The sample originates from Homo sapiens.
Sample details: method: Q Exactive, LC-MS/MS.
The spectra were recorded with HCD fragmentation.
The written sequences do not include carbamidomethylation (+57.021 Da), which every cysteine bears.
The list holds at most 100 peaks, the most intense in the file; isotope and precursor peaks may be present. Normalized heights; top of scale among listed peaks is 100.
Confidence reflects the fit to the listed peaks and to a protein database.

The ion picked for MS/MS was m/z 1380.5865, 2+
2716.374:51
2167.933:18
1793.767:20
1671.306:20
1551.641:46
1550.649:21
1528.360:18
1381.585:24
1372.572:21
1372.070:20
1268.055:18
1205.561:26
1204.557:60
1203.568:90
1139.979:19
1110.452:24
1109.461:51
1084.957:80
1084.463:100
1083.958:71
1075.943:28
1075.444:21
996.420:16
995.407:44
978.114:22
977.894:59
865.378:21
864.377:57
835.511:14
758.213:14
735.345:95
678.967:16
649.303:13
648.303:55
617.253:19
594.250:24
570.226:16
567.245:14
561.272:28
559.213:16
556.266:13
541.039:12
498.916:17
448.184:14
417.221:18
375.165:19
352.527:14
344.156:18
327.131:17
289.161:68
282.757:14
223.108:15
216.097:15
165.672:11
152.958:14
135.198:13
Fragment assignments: 289.161 is y3 +GGR | 417.221 is y4 +Q | 561.272 is y6 +GS | 648.303 is y7 +S | 735.345 is y8 +S | 864.377 is y9 +E | 995.407 is y10 +M | 1109.461 is y11 +N | 1550.649 is y15 | 1083.958 is y20²⁺ | 594.250 is b5 | 1075.444 is y20-NH3²⁺ | 448.184 is b4-H2O | 223.108 is a2 | 1372.070 is prec-NH3²⁺ | 216.097 is internal SQ | 344.156 is internal SQQ | 375.165 is internal PYN | 649.303 is y7+i | 865.378 is y9+i | 1075.943 is y20-NH3²⁺+i | 1084.463 is y20²⁺+i | 1084.957 is y20²⁺+2i | 1372.572 is prec-NH3²⁺+i
Peptide: SYSQQPYNNQGQQQNMESSGSQGGR, probability 90%
PTMs: none
Elemental formula: C109H166N38O45S
Calculated mass: 2759.1590 Da
Mass error: -0.2 ppm
Matched intensity: 55%
Protein match: TATA-binding protein-associated factor 2N (TAF15, Q92804)
Taxon: Homo sapiens
Residues whose order the peaks leave open: S1-Q5, P6-Q10, G11-Q14, G20-S21, G23-R25